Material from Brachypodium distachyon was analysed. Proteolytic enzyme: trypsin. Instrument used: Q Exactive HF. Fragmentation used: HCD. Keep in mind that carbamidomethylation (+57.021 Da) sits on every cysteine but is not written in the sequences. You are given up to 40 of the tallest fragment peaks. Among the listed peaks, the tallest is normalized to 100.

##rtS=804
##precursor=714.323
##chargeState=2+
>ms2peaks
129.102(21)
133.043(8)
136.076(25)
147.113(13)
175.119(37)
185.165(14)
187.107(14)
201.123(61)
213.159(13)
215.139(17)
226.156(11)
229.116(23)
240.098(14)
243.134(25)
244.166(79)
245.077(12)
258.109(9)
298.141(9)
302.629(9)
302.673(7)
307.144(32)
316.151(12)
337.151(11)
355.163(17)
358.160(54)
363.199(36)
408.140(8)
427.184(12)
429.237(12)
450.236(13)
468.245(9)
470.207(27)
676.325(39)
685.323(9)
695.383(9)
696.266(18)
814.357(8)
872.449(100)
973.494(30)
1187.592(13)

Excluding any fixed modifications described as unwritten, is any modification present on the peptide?
Modifications to report: none.

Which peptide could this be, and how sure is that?
DLEQQEYYDPK, 0.99

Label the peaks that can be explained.
129.102: y1-H2O
136.076: immonium Y
147.113: y1
201.123: a2
226.156: y2-H2O
229.116: b2
244.166: y2
358.160: b3
685.323: y5
814.357: y6

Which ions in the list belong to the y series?
y1, y2, y5 and y6.

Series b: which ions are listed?
b2 and b3.

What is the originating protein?
STI1 domain-containing protein (LOC100833392, I1IC17), residues 376 to 386.